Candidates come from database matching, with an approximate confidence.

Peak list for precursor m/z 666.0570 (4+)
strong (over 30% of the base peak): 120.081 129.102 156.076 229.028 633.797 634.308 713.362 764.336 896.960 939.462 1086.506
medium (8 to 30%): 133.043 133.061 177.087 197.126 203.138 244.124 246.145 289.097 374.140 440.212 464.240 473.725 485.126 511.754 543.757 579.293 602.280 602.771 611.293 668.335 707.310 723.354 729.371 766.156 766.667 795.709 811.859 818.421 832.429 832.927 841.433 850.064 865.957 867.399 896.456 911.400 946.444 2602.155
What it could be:
1) KAC[+57.0215]EFAGFQC[+57.0215]QIQFGPHNEQKH	high, 90%
Modifications: carbamidomethylation on C3 and carbamidomethylation on C10
Chemical formula: C116H169N35O34S2
Theoretical neutral mass: 2660.2013 Da
From protein: Talin-1 (TLN1, Q9Y490)
Position in protein: 234-255
Residues the ladder does not order: K1-A6, Q9-I12, Q13-F14, G15-K21
Peak labels:
* 120.08 = imm F
* 764.34 = b7
* 156.08 = y1
* 723.35 = y12-17^2+
* 911.40 = b8
* 946.44 = y8
* 602.28 = y10-18^2+
* 867.40 = y14-17^2+
* 133.04 = imm C(cam)
* 707.31 = b6
* 602.77 = y10-17^2+
* 611.29 = y10^2+
* 473.73 = y8^2+

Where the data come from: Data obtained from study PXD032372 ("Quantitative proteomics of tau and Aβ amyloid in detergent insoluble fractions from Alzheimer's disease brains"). The material is from Homo sapiens. Sample conditions: material: frontal cortex; clinical group: Alzheimer's disease. Peptides were generated by digestion with Lys-N. The peptide ions were fragmented by HCD; the mass spectrometer was Orbitrap Eclipse.